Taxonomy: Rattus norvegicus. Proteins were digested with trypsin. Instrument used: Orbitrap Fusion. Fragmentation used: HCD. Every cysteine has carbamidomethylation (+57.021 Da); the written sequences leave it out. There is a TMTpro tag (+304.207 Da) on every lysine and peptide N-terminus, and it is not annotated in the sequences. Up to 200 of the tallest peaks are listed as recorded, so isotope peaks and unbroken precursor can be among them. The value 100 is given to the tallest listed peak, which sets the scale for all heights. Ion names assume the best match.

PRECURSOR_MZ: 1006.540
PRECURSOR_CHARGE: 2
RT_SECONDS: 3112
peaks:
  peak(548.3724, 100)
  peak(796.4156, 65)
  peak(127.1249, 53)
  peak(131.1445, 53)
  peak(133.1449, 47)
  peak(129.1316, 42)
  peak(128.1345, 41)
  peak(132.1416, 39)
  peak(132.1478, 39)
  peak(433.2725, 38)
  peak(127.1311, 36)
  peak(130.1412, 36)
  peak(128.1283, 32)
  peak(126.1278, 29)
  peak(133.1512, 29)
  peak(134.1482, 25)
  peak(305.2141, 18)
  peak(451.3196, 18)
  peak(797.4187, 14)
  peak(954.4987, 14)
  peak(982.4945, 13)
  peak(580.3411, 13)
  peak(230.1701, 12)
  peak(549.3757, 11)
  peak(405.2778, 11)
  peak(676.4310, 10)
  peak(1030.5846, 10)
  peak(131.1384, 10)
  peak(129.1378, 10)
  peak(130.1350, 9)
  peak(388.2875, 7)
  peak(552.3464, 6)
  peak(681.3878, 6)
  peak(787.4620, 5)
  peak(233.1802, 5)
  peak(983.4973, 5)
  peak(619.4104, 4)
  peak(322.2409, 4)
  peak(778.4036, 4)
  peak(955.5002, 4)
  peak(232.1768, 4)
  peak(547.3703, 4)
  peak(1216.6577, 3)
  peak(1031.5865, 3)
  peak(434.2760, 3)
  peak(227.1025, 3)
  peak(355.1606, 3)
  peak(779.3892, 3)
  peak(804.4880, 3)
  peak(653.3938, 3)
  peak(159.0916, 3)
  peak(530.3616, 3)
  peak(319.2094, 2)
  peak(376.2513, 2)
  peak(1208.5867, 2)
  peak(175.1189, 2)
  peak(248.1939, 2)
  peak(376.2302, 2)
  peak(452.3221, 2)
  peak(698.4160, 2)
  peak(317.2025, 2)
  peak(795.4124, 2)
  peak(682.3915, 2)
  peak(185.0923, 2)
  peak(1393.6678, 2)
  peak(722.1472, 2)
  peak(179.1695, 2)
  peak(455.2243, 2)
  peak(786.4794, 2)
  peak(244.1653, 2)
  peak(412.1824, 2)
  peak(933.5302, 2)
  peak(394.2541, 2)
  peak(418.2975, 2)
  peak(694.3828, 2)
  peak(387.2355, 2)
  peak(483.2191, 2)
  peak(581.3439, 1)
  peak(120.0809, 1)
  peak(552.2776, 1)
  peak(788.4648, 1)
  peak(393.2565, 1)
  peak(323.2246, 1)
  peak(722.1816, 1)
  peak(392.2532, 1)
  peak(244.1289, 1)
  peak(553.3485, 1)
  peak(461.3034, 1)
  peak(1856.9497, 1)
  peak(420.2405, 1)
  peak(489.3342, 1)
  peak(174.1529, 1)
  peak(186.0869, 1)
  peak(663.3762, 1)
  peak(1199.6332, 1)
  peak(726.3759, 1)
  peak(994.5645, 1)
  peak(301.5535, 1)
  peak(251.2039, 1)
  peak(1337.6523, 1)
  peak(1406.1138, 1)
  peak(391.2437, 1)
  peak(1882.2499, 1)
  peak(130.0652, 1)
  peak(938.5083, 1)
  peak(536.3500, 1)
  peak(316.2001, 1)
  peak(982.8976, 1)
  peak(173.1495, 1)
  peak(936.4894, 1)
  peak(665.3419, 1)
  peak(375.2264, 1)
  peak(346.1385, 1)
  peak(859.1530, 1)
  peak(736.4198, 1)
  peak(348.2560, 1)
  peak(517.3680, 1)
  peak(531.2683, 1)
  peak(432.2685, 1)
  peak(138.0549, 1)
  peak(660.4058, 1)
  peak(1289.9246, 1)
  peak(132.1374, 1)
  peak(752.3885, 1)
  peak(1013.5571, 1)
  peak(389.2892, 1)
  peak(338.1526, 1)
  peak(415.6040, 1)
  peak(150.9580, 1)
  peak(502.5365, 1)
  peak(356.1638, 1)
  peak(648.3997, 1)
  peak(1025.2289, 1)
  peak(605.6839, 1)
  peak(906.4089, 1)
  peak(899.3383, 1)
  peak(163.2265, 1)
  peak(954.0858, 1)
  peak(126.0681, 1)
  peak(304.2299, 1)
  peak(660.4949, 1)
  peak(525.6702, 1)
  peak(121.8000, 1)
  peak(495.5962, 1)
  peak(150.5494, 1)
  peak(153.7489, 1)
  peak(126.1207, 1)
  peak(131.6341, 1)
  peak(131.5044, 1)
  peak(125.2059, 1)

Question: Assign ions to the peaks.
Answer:
451.32 → y1
548.37 → y2
619.41 → y3
676.43 → y4
804.49 → y5
933.53 → y6
1030.58 → y7
1216.66 → y8
433.27 → b1
580.34 → b2
681.39 → b3
796.42 → b4
982.49 → b5
1208.59 → b7
1393.67 → b9
530.36 → y2-H2O
787.46 → y5-NH3
1013.56 → y7-NH3
1199.63 → y8-NH3
663.38 → b3-H2O
778.40 → b4-H2O
779.39 → b4-NH3
405.28 → a1
552.35 → a2
653.39 → a3
954.50 → a5
186.09 → int. QG
227.10 → int. PE
355.16 → int. PEQ
412.18 → int. PEQG
483.22 → int. PEQGA
120.08 → Imm-F
159.09 → Imm-W
305.21 → whole tag
126.12 → reporter ion
126.13 → reporter ion
127.12 → reporter ion
127.13 → reporter ion
128.13 → reporter ion
128.13 → reporter ion
129.13 → reporter ion
129.14 → reporter ion
130.14 → reporter ion
130.14 → reporter ion
131.14 → reporter ion
131.14 → reporter ion
132.14 → reporter ion
132.14 → reporter ion
132.15 → reporter ion
133.14 → reporter ion
133.15 → reporter ion
134.15 → reporter ion
356.16 → int. PEQ iso1
434.28 → b1 iso1
452.32 → y1 iso1
549.38 → y2 iso1
553.35 → a2 iso1
581.34 → b2 iso1
682.39 → b3 iso1
788.46 → y5-NH3 iso1
797.42 → b4 iso1
955.50 → a5 iso1
983.50 → b5 iso1
1031.59 → y7 iso1

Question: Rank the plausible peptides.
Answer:
* QFTDWPEQGAPK, probability 99%

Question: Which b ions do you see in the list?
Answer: b1, b2, b3, b4, b5, b7 and b9.

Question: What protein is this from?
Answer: Receptor-type tyrosine-protein phosphatase S (Ptprs, Q64605), residues 1799 to 1810; the same sequence is also encoded elsewhere (other genes: 2).